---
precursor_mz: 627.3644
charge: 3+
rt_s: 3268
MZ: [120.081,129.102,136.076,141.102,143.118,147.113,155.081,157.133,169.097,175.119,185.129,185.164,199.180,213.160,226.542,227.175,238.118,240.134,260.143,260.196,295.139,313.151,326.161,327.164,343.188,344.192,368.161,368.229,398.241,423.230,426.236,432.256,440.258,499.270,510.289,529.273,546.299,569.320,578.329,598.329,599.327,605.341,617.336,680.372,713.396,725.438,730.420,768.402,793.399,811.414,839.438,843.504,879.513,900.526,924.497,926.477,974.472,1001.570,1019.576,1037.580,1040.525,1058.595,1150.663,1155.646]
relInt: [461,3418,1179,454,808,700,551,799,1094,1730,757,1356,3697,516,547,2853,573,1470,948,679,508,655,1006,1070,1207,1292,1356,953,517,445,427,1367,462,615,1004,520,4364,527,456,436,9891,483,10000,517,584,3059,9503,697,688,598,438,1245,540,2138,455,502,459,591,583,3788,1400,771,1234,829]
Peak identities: 175.119 [y1 +R], 432.256 [y4 +GTV], 546.299 [y5 +N], 617.336 [y6 +A], 730.420 [y7 +I], 843.504 [y8 +I], 900.526 [y9 +G], 1001.570 [y10 +T], 1058.595 [y11 +G], 1155.646 [y12 +P], 578.329 [y12++], 227.175 [b2 +IL], 725.438 [b7], 879.513 [b9 +PG], 440.258 [b9++], 1037.580 [b11 +TG], 1150.663 [b12 +I], 529.273 [y5-NH3], 599.327 [y6-H2O], 713.396 [y7-NH3], 569.320 [y12-H2O++], 1019.576 [b11-H2O], 510.289 [b11-H2O++], 199.180 [a2], 141.102 [internal PA-CO], 155.081 [internal PG], 157.133 [internal IA-CO], 169.097 [internal PA], 185.129 [internal IA], 240.134 [internal PAA], 260.143 [internal MK], 313.151 [internal PGTG], 327.164 [internal APGT], 368.229 [internal KPAA], 426.236 [internal PGTGI]
Putative peptide: ILMKPAAPGTGIIANGTVR
Estimated confidence: 99%
Other candidates: none
Molecular formula: C83H146N24O23S
Theoretical neutral mass: 1879.0713 Da
Matched intensity: 75%
Backbone bonds with an ion: 11 of 18
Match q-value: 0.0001
Species: Fervidobacterium pennivorans
Observed mass: 1879.071 Da
Residues whose order the peaks leave open: M3-A7, G16-V18
Likely interfering peptide: LVNSAYYGLPR, 2+, precursor 626.84. Ions: 213.160 [b2], 605.341 [y5], 768.402 [y6], 839.438 [y7], 926.477 [y8]

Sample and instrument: Derived from Fervidobacterium pennivorans DSM 9078. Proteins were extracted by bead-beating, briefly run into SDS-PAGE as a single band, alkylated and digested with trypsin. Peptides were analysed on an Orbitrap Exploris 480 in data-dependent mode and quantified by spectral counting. Conditions of this sample: strain: DSM 9078; genome: CP003260. Digested with trypsin. Recorded on Orbitrap Exploris 480.